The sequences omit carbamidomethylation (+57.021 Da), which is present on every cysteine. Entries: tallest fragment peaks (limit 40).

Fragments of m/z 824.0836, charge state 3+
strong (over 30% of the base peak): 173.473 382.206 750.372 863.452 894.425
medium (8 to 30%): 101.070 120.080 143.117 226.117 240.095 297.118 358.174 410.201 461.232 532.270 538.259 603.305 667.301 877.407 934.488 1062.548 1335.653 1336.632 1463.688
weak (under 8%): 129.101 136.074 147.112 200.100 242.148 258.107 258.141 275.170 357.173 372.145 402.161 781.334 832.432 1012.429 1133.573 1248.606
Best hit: [-17.0265]-QQGIQENLIQSDAQALFAAGEQK
Posterior probability: 0.90
PTMs: cyclisation to pyroglutamate on the N-terminus
Calculated monoisotopic mass: 2469.2136 Da
Precursor error: +6.2 ppm
Bonds covered: 20 of 22
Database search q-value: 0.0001
Peaks accounted for:
147.112 y1
275.170 y2
461.232 y4
532.270 y5
603.305 y6
750.372 y7
863.452 y8
934.488 y9
1062.548 y10
1133.573 y11
1248.606 y12
1335.653 y13
1463.688 y14
240.095 b2
297.118 b3
410.201 b4
538.259 b5
667.301 b6
781.334 b7
894.425 b8
129.101 y1-H2O
258.141 y2-NH3
877.407 b8-NH3
382.206 a4
200.100 int AQ
242.148 int IQ
258.107 int QE
357.173 int ENL
372.145 int QEN
402.161 int QSDA
101.070 immonium Q
120.080 immonium F

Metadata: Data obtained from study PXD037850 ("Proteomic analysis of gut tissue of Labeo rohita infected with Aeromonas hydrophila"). Organism(s): Labeo rohita. Sample conditions: material: intestine tissue; treatment: vehicle (PBS injection); time: 48 hours post infection. Proteolysis was carried out with trypsin. Recorded with HCD fragmentation (instrument: Orbitrap Fusion).